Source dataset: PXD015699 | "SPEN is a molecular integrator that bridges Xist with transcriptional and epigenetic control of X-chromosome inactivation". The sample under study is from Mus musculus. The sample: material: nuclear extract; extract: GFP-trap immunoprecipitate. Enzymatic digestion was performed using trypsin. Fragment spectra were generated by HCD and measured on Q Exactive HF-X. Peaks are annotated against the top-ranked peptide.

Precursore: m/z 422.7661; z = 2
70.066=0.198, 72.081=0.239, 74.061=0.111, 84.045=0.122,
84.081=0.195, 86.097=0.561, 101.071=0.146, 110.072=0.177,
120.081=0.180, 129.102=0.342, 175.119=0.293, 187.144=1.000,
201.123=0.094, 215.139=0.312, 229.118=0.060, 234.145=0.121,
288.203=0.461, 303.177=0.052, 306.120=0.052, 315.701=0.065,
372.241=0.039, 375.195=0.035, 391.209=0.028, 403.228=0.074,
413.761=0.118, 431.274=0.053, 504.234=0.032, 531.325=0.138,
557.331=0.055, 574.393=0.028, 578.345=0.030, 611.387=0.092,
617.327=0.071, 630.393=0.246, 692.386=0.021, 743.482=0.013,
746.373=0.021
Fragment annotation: 72.081 (imm(V)), 74.061 (a1+), 84.081 (imm(K-NH3)), 86.097 (imm(L/I)), 175.119 (y1+), 187.144 (a2+), 201.123 (int. DL-CO), 215.139 (b2+), 229.118 (int. DL), 288.203 (y2+), 315.701 (y5++), 372.241 (y6++), 403.228 (y3+), 413.761 (precursor-H2O++), 531.325 (y4+), 557.331 (b5+), 630.393 (y5+), 743.482 (y6+)
Putative peptide: TLVKDLR, 0.50; or TIVKDIR, 0.50
The I/L forms fit the peaks equally well.